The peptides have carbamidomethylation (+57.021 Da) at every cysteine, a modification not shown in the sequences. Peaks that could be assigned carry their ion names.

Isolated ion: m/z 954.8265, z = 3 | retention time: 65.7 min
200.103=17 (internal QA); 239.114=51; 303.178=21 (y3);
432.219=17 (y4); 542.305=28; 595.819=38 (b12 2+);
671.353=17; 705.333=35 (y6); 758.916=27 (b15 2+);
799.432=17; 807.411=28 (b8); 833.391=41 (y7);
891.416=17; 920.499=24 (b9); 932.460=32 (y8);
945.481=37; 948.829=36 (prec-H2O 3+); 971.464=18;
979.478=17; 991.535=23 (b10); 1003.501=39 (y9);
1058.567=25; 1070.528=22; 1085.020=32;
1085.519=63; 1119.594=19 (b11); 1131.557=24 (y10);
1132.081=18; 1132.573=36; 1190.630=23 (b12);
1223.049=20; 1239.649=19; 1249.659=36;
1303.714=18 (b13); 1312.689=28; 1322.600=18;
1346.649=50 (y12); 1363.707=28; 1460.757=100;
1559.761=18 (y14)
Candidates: {"HAGLTQAQLAQALNVSQQAVQSWEAGR": "99%"}
Mods: none
Monoisotopic mass: 2861.4533 Da
Matched intensity: 45%
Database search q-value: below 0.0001
Protein match: Helix-turn-helix domain-containing protein (GPY51_24150, A0A6L9JXM1)
Measured neutral mass: 2861.458 Da
Residues whose order the peaks leave open: H1-Q8, N14-V15, S16-Q17, S22-W23, A25-R27

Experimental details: The sample derives from Photorhabdus laumondii. The peptides come from proteins digested with trypsin. Spectrometer: Q Exactive.